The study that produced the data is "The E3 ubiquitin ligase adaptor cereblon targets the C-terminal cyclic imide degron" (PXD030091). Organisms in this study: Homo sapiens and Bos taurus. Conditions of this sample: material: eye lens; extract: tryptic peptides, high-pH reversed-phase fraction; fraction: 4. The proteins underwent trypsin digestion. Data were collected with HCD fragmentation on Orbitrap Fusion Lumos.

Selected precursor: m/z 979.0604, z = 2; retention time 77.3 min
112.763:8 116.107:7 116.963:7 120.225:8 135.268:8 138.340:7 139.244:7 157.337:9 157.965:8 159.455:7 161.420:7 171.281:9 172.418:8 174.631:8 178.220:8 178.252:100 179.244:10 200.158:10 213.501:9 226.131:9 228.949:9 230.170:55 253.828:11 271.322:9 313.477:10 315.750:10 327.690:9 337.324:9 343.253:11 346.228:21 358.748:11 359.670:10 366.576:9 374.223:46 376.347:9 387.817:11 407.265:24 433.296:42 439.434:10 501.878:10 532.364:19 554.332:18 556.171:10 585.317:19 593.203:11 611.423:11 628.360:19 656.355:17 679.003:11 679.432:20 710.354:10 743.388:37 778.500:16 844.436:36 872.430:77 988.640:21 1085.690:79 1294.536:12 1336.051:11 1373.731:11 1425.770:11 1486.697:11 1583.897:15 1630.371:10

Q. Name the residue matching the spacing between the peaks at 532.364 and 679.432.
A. The match is phenylalanine (F): gap 147.068, residue mass 147.068.

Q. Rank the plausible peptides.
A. [+229.1629]-GSPNASEPPLVFVGK[+229.1629]
Confidence: 0.99
Not ruled out: -

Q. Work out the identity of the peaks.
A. 230.170 [cleaved tag], 346.228 [a2+], 374.223 [b2+], 407.265 [internal PPLV], 433.296 [y2+], 532.364 [y3+], 554.332 [internal PPLVF], 585.317 [b4+], 628.360 [a5+], 656.355 [b5+], 679.432 [y4+], 743.388 [b6+], 778.500 [y5+], 844.436 [a7+], 872.430 [b7+], 988.640 [y7+], 1085.690 [y8+], 1583.897 [y13+]

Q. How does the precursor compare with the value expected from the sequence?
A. From the calculated m/z, 979.0616, an error of -1.2 ppm follows.

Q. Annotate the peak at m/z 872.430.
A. The ion b7+ gives the peak at m/z 872.430; it corresponds to the first 7 residues (GSPNASE), charge 1+.

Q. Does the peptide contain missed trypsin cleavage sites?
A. It has none.